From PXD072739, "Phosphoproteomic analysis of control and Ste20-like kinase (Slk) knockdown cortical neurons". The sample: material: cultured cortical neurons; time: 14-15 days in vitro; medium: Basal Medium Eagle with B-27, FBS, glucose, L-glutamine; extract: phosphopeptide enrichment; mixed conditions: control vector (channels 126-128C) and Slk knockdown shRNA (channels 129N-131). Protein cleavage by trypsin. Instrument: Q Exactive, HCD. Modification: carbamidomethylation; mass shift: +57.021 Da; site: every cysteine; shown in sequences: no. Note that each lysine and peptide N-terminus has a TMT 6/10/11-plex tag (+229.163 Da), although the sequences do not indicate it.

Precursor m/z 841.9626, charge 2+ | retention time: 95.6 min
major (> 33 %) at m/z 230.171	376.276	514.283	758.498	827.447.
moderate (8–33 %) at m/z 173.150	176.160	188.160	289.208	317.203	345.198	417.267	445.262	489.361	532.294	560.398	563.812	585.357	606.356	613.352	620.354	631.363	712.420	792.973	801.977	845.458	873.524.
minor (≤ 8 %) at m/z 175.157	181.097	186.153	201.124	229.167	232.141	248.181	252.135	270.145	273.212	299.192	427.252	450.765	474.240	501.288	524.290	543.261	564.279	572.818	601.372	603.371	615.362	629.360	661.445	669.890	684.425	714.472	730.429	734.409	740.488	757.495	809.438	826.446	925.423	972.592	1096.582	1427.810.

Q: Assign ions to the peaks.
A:
* 376.28 = y1
* 489.36 = y2
* 560.40 = y3
* 661.45 = y4
* 758.50 = y5
* 873.52 = y6
* 972.59 = y7
* 317.20 = b1
* 445.26 = b2
* 925.42 = b6
* 740.49 = y5-H2O
* 427.25 = b2-H2O
* 514.28 = b3-H3PO4
* 613.35 = b4-H3PO4
* 712.42 = b5-H3PO4
* 827.45 = b6-H3PO4
* 1096.58 = b9-H3PO4
* 289.21 = a1
* 417.27 = a2
* 792.97 = p-H3PO4^2
* 252.14 = int PTA-H2O
* 270.15 = int PTA
* 230.17 = whole tag

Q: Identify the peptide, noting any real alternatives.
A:
#1 SQS[+79.9663]VVDPTALK, probability 0.99

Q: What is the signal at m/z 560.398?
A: The ion y3 gives the peak at m/z 560.398; it corresponds to the last 3 residues (ALK), charge 1+.

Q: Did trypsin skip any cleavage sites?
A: None.